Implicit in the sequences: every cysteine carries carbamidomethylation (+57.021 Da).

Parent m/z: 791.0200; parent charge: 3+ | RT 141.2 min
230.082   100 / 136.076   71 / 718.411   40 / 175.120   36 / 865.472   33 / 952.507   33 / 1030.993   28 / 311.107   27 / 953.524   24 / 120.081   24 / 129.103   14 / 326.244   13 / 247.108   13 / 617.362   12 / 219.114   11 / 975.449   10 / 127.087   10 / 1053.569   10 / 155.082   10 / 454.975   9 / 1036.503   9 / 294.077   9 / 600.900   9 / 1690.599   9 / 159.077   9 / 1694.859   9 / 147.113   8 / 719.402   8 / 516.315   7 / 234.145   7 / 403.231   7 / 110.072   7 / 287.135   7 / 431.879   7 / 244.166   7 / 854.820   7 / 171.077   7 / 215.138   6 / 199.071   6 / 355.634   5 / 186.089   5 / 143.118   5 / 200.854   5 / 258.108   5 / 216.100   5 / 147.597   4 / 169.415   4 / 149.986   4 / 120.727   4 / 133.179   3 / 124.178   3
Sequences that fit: {"YM(+15.99)YDNRESQDTSFTTLVER": 0.99}
PTMs: oxidation on M2; Bonds covered: 9 of 18; From protein: Glutamine--fructose-6-phosphate aminotransferase [isomerizing] 1 (GFPT1, Q06210); Protein's organism: Homo sapiens
Assignments:
immonium Y: 136.076
y(6): 718.411
y(1): 175.120
y(7): 865.472
y(8): 952.507
y(17)(2+): 1030.993
b(2): 311.107
immonium F: 120.081
b(2)-64: 247.108
y(5): 617.362
y(9): 1053.569
y(4): 516.315
y(3): 403.231
y(2)-17: 287.135
TL internal: 215.138
SQ internal: 216.100

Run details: Origin (species): Homo sapiens. Conditions of this sample: strain: HEK293T; material: cells; method: Q Exactive, data-dependent MS/MS. Proteins were digested with trypsin. Method used for fragmentation: HCD.